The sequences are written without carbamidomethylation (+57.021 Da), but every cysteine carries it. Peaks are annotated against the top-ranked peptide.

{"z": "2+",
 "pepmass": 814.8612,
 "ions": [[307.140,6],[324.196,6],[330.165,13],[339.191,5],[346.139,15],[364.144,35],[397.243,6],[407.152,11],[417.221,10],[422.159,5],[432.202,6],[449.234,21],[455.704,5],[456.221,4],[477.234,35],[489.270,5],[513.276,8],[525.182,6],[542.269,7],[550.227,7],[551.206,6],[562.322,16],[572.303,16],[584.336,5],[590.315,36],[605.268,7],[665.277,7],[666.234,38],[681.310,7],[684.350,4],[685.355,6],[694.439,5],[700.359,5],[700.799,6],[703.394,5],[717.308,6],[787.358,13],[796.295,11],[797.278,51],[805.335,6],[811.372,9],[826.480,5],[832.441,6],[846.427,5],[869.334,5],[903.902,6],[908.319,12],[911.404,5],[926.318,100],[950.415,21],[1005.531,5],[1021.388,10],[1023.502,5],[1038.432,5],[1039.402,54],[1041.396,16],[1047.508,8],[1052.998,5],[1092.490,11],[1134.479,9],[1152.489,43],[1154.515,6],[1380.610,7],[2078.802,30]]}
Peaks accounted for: 307.140 = y2 +CK, 551.206 = y4 +EN[+0.9840], 666.234 = y5 +D, 797.278 = y6 +M, 926.318 = y7 +E, 1039.402 = y8 +L, 1152.489 = y9 +L, 1380.610 = y11 +DL, 364.144 = b3 +FTD, 477.234 = b4 +L, 590.315 = b5 +L, 703.394 = b6 +L, 832.441 = b7 +E, 908.319 = y7-H2O, 1021.388 = y8-H2O, 1134.479 = y9-H2O, 346.139 = b3-H2O, 572.303 = b5-H2O, 449.234 = a4, 562.322 = a5, 330.165 = int TDL
Candidates:
* FTDLLLEMDEN[+0.9840]CK	98%
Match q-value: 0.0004
From protein: CUB and zona pellucida-like domain-containing protein 1 (Cuzd1, P70412)
Position in protein: 196-208
Taxon: Mus musculus
Stretches of unproven order: F1-T2, E10-N11, C12-K13

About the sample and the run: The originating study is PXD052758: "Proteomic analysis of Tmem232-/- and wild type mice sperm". organism=Mus musculus. Conditions of this sample: material: sperm from caudal epididymis; time: 8 weeks old; multiplexed genotypes: Tmem232 knockout and wild type. The proteins were cleaved with trypsin. Instrument used: timsTOF Pro. Note that fragments of known charge are reported as if singly charged.